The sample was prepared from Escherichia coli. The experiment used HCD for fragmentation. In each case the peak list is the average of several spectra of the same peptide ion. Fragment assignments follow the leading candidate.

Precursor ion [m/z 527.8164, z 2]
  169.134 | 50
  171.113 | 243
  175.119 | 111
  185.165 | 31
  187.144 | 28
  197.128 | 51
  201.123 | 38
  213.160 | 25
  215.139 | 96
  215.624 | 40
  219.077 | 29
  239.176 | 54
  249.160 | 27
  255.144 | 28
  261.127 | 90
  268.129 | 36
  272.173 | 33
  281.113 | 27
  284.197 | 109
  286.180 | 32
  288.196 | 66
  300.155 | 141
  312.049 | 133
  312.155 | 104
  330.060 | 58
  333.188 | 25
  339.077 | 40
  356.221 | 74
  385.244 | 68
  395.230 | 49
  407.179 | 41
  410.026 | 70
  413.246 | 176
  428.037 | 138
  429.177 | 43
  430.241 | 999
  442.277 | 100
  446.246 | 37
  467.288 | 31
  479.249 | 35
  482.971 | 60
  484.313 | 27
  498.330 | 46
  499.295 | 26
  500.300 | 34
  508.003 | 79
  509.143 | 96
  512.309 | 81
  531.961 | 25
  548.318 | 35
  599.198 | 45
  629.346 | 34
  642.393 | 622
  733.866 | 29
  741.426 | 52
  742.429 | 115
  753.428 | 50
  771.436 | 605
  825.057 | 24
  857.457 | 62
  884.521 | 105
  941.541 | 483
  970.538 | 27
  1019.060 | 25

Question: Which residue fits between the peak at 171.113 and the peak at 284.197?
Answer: The separation is 113.084, consistent with leucine or isoleucine (L/I) at residue mass 113.084.

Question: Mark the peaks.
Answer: {"y1 +R": 175.12, "y3 +GT": 333.19, "y4 +P": 430.24, "y6 +LV": 642.39, "y7 +E": 771.44, "y8 +L": 884.52, "y9 +G": 941.54, "b2 +IG": 171.11, "b3 +L": 284.20, "y7-H2O": 753.43, "b4-H2O": 395.23, "internal-VP-CO": 169.13, "internal-LV-CO": 185.17, "internal-VP": 197.13, "internal-LV": 213.16, "internal-GLE": 300.16, "internal-LEL": 356.22, "internal-GLEL": 413.25}

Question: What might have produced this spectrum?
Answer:
1. IGLELVPGTR	very strong

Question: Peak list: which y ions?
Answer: y1, y3, y4, y6, y7, y8 and y9.